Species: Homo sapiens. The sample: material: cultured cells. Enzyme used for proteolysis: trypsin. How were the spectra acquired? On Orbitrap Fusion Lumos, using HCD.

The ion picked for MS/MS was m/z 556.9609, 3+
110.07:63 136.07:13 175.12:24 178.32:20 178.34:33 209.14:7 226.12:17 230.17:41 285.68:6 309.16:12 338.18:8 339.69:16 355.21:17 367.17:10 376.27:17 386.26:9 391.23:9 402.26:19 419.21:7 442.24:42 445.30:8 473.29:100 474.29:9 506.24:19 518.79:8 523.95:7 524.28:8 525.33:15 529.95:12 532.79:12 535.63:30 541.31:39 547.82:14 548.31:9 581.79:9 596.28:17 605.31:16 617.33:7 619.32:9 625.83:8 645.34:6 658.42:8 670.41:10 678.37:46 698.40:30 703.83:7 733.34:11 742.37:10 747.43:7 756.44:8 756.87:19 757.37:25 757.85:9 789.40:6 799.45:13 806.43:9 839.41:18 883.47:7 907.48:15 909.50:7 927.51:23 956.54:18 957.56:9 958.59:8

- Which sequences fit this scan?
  {"(+229.16)-ATAPQTQHVSPM(+15.99)R": "firm"}

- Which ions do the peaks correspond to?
  b3 473.29
imm. H 110.07
y6-CH4SO 678.37
y4-CH4SO 442.24
whole tag 230.17
y5-CH4SO 541.31
b5 698.40
parent-CH4SO^3 535.63
y1 175.12
b7 927.51
y4 506.24
b2 402.26
y3-CH4SO 355.21
y5 605.31
y8-CH4SO 907.48
b6 799.45
b8^2 532.79
y6 742.37
internal-TQH 367.17
a5 670.41
y7-CH4SO 806.43
a3 445.30
b10-NH3^2 617.33
y3 419.21
b7-H2O 909.50

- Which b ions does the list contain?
  b2, b3, b5, b6, b7 and b8.